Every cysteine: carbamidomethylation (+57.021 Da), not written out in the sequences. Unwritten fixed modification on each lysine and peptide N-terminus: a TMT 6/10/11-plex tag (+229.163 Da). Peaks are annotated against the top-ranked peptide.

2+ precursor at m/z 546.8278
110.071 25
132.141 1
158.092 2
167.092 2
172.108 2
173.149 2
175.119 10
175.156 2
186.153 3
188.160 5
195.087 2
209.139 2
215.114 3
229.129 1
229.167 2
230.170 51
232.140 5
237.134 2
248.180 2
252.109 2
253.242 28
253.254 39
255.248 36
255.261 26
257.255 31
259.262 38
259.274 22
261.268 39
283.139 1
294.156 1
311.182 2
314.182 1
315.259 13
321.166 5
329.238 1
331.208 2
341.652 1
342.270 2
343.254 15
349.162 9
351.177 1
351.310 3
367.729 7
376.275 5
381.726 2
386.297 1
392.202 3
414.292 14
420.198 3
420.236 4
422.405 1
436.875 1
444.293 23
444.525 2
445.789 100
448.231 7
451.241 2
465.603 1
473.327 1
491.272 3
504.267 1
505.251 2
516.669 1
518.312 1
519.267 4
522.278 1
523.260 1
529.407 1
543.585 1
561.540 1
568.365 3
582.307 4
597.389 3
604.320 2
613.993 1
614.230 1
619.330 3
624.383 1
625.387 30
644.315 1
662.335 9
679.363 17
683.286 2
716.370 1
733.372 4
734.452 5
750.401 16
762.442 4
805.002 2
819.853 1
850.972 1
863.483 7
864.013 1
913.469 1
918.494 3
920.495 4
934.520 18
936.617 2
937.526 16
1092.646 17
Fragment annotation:
| m/z | ion |
|---|---|
| 175.119 | y1 +R |
| 232.140 | y2 +G |
| 331.208 | y3 +V |
| 582.307 | y6 +GGH |
| 679.363 | y7 +P |
| 750.401 | y8 +A |
| 343.254 | b1 +I |
| 414.292 | b2 +A |
| 568.365 | b4 +PG |
| 625.387 | b5 +G |
| 762.442 | b6 +H |
| 381.726 | b6 2+ |
| 158.092 | y1-NH3 |
| 215.114 | y2-NH3 |
| 314.182 | y3-NH3 |
| 451.241 | y4-NH3 |
| 662.335 | y7-NH3 |
| 733.372 | y8-NH3 |
| 315.259 | a1 |
| 386.297 | a2 |
| 597.389 | a5 |
| 734.452 | a6 |
| 1092.646 | parent |
| 252.109 | int. GGH |
| 283.139 | int. APGG |
| 294.156 | int. GHV |
| 349.162 | int. PGGH |
| 351.177 | int. GGHV |
| 448.231 | int. PGGHV |
| 505.251 | int. PGGHVG |
| 110.071 | immonium H |
| 230.170 | tag ion |
Plausible peptides: {"IAPGGHVGR": "high, 99%"}
Molecular formula: C45[13C]4H82N15[15N]O12; Calculated monoisotopic mass: 1091.6403 Da; Mass error: +0.7 ppm; Intensity explained: 34%; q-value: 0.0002; Protein: Large subunit ribosomal protein L4e (MGAL_10B017633, A0A8B6BT14); Protein's organism: Mytilus galloprovincialis; Precursor neutral mass: 1091.641 Da

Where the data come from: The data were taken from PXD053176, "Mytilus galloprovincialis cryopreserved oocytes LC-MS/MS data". The biological source of the sample is Mytilus galloprovincialis. Recorded for this sample: material: oocytes; multiplexed conditions: seawater control, DMSO 1.5 M, ethylene glycol 1.5 M, each cryoprotectant with flash freezing or monitored slow freezing; fraction: 5. The proteins were cleaved with trypsin. MS/MS acquired on LTQ Orbitrap Elite.